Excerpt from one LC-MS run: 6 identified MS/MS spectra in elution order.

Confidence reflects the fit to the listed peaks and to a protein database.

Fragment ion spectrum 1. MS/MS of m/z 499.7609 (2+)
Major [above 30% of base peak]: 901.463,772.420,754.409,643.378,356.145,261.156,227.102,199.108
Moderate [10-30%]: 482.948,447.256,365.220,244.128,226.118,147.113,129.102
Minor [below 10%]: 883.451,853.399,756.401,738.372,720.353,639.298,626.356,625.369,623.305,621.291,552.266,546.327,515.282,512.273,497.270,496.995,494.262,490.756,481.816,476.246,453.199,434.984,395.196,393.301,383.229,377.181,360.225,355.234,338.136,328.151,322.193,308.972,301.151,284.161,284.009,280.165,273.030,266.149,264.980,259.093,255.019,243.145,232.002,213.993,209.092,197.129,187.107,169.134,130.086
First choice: PEEPVSVNK
Confidence in the match: firm, 99%
Mods: none; Formula: C43H71N11O16; Protein: Serine/threonine-protein kinase PDIK1L (PDIK1L, Q8N165); Protein positions: 204-212
Fragment matches: y1 147.11, y2 261.16, y3 360.23, y4 447.26, y5 546.33, y6 643.38, y6 2+ 322.19, y7 772.42, y8 901.46, b2 227.10, b3 356.15, b4 453.20, b5 552.27, b6 639.30, b7 738.37, y1-H2O 129.10, y1-NH3 130.09, y2-H2O 243.15, y2-NH3 244.13, y6-H2O 625.37, y6-NH3 626.36, y7-H2O 754.41, y8-H2O 883.45, b2-H2O 209.09, b3-H2O 338.14, b6-H2O 621.29, b7-H2O 720.35, a2 199.11, a3 328.15, parent-H2O 2+ 490.76, internal PV-CO 169.13, internal VS 187.11, internal PV 197.13, internal EE 259.09, internal PVS-H2O 266.15, internal PVS 284.16, internal SVN 301.15, internal PVSV 383.23, internal PVSVN 497.27

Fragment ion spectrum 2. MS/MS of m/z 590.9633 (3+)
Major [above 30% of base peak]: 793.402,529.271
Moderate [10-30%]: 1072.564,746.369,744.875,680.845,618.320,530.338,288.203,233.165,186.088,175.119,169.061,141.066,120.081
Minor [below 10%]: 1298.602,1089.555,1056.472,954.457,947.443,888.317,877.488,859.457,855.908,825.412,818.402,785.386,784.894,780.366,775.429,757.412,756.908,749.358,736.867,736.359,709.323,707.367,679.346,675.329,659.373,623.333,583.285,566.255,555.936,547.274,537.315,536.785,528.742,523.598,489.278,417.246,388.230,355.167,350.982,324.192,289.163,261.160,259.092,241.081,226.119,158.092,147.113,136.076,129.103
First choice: ANPQDRPDAFELELR
Confidence in the match: firm, 99%
Mods: none; Formula: C76H119N23O26; Protein: Serine/threonine-protein kinase PDIK1L (PDIK1L, Q8N165); Protein positions: 314-328
Fragment matches: y1 175.12, y2 288.20, y3 417.25, y5 659.37, y9 1089.56, y10 2+ 623.33, y11 2+ 680.85, y12 2+ 744.88, y13 2+ 793.40, y13 3+ 529.27, b2 186.09, y12-NH3 2+ 736.36, y13-NH3 2+ 784.89, b2-NH3 169.06, a2 158.09, internal PQ 226.12, internal PQDRPD 709.32, immonium F 120.08, y12-NH3 2+ M+1 736.87
Looks chimeric with: PSLNNGLEEAEETVNR (3+), giving y2 289.16, y3 388.23, y4 489.28, b6 583.29, y5 618.32, y7 818.40, b8 825.41, y8 947.44, b9 954.46

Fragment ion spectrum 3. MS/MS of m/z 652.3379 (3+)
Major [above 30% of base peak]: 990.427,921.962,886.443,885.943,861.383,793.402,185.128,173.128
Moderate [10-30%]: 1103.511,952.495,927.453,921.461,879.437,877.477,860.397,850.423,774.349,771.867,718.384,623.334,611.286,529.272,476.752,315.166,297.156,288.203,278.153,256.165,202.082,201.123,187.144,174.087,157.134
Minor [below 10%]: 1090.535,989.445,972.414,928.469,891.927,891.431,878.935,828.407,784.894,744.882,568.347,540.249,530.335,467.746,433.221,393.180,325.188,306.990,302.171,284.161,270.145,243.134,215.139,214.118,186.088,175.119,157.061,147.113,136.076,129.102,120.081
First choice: LAANPQDRPDAFELELR
Confidence in the match: firm, 99%
Mods: none; Formula: C85H135N25O28; Protein: Serine/threonine-protein kinase PDIK1L (PDIK1L, Q8N165); Protein positions: 312-328
Fragment matches: y1 175.12, y2 288.20, y4 530.34, y7 877.48, y10 2+ 623.33, y12 2+ 744.88, y13 2+ 793.40, y14 2+ 850.42, y15 2+ 885.94, y16 2+ 921.46, b2 185.13, b3 256.17, y13-NH3 2+ 784.89, a2 157.13, immonium F 120.08, y15 2+ M+1 886.44, y16 2+ M+1 921.96

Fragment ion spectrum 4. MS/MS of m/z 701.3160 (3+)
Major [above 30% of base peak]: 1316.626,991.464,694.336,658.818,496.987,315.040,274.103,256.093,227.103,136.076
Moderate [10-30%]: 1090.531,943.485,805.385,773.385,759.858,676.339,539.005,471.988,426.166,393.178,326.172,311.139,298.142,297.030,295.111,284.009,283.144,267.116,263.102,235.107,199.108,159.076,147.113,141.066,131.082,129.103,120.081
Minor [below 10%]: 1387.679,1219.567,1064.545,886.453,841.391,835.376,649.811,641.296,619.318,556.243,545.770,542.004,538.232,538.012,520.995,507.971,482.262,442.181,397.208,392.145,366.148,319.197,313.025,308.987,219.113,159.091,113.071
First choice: GTDFYMAPEVWEGHYTAK
Confidence in the match: firm, 99%
Mods: none; Formula: C97H132N22O29S; Protein: Serine/threonine-protein kinase PDIK1L (PDIK1L, Q8N165); Protein positions: 220-237
Fragment matches: y1 147.11, y3 319.20, y4 482.26, y5 619.32, y6 676.34, y7 805.39, y8 991.46, y9 1090.53, y9 2+ 545.77, y10 1219.57, y11 1316.63, y11 2+ 658.82, y12 2+ 694.34, y13 2+ 759.86, y14 2+ 841.39, b2 159.08, b3 274.10, y1-H2O 129.10, y11-H2O 2+ 649.81, b2-H2O 141.07, b3-H2O 256.09, a2 131.08, internal PE-CO 199.11, internal PE 227.10, internal DF-CO 235.11, internal DF 263.10, internal YM-CO 267.12, internal FY-CO 283.14, internal YM 295.11, internal APE 298.14, internal FY 311.14, internal PEV 326.17, internal YMA 366.15, internal APEV 397.21, internal DFY 426.17, internal FYM 442.18, internal PEVWE 641.30, immonium F 120.08, immonium Y 136.08, immonium W 159.09

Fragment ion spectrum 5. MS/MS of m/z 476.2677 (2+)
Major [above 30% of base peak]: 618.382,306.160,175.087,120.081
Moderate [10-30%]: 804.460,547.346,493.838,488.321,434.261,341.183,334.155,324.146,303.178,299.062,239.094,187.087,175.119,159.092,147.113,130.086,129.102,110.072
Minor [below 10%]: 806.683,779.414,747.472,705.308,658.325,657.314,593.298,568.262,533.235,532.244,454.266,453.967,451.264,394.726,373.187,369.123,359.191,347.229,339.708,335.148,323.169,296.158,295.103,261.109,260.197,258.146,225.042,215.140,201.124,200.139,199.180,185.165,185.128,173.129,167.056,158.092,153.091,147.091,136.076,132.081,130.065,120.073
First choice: FWALSSIK
Confidence in the match: firm, 99%
Mods: none; Formula: C47H70N10O11; Protein: Serine/threonine-protein kinase PDIK1L (PDIK1L, Q8N165); Protein positions: 54-61
Fragment matches: y1 147.11, y2 260.20, y3 347.23, y4 434.26, y5 547.35, y6 618.38, y7 804.46, b2 334.16, y1-H2O 129.10, y1-NH3 130.09, a2 306.16, internal LS-CO 173.13, internal AL 185.13, internal LS 201.12, internal ALSS 359.19, immonium F 120.08, immonium W 159.09

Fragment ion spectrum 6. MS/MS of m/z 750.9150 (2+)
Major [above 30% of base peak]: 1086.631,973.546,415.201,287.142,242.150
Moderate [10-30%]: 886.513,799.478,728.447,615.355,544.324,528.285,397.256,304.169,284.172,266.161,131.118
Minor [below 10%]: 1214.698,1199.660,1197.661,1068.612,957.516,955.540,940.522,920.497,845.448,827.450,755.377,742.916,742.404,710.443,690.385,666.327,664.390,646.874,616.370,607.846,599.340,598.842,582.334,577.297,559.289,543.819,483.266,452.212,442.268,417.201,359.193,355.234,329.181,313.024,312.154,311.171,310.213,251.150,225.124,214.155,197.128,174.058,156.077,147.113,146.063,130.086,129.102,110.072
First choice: [+42.0106]-MLQLSSALAFLHK
Confidence in the match: firm, 99%
Mods: acetylation on the N-terminus; Formula: C69H113N17O18S; Protein: Serine/threonine-protein kinase PDIK1L (PDIK1L, Q8N165); Protein positions: 145-157
Fragment matches: y1 147.11, y2 284.17, y3 397.26, y4 544.32, y5 615.36, y6 728.45, y7 799.48, y8 886.51, y9 973.55, y10 1086.63, y10 2+ 543.82, y11 1214.70, y11 2+ 607.85, y12 2+ 664.39, b1 174.06, b2 287.14, b3 415.20, b4 528.29, b9 957.52, y1-H2O 129.10, y1-NH3 130.09, y2-H2O 266.16, y9-H2O 955.54, y10-H2O 1068.61, y11-NH3 1197.66, y11-H2O 2+ 598.84, y11-NH3 2+ 599.34, b7-H2O 755.38, a1 146.06, parent-NH3 2+ 742.40, internal LQ-CO 214.16, internal LQ 242.15, internal LH 251.15, internal QLS-H2O 311.17, internal QLS 329.18, internal LQL 355.23, internal LSSA 359.19, internal LQLS 442.27, immonium H 110.07

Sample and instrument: Sample species: Homo sapiens. MS/MS fragmentation: HCD.